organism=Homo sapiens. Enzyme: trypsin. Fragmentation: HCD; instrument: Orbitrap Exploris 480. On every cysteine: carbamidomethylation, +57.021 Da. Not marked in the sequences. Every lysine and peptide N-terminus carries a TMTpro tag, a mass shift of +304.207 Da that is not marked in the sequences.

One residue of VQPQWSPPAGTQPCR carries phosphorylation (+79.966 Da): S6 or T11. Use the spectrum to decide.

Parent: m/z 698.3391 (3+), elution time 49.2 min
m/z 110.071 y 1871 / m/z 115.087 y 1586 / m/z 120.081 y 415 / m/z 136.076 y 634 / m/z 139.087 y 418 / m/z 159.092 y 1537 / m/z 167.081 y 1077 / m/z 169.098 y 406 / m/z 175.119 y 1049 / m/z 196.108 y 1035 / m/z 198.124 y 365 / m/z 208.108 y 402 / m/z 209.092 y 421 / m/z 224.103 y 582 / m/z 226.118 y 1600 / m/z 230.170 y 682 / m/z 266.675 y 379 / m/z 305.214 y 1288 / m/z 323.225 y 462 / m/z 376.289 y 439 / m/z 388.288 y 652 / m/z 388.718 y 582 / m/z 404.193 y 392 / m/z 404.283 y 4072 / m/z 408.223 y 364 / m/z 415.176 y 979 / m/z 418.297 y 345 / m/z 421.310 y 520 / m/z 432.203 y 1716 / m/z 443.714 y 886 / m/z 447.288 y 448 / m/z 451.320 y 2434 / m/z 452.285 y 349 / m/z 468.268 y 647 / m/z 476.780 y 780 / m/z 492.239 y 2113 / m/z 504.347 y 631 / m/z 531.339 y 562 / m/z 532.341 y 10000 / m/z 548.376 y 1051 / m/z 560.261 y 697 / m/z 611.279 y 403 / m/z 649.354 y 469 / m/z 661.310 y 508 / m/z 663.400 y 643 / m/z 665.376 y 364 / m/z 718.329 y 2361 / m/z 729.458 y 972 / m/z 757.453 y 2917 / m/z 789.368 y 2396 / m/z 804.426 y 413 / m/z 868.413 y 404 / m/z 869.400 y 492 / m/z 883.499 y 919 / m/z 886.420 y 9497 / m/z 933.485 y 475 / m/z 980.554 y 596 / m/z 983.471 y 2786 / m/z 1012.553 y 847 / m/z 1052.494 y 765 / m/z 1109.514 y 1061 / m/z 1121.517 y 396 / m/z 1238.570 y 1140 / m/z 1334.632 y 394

The position is S6, as in VQPQWS[+79.9663]PPAGTQPCR. S6 accounts for y7 at 789.368, y8 at 886.420 and y9 at 983.471, which T11 cannot do.

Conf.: 99%
Fragment matches: 532.341 -> b2 | 886.420 -> y8 | 404.283 -> b1 | 757.453 -> b4 | 983.471 -> y9 | 789.368 -> y7 | 718.329 -> y6 | 492.239 -> y9++ | 432.203 -> y3 | 226.118 -> internal-QP | 159.092 -> W immonium | 305.214 -> whole tag | 1238.570 -> y11-H3PO4 | 175.119 -> y1 | 415.176 -> y3-NH3 | 729.458 -> a4 | 443.714 -> y8++ | 1012.553 -> b6-H3PO4 | 1052.494 -> y10-H3PO4 | 560.261 -> y4 | 504.347 -> a2 | 661.310 -> y5 | 869.400 -> y8-NH3 | 376.289 -> a1 | 169.098 -> internal-PA | 868.413 -> y8-H2O | 198.124 -> internal-QP-CO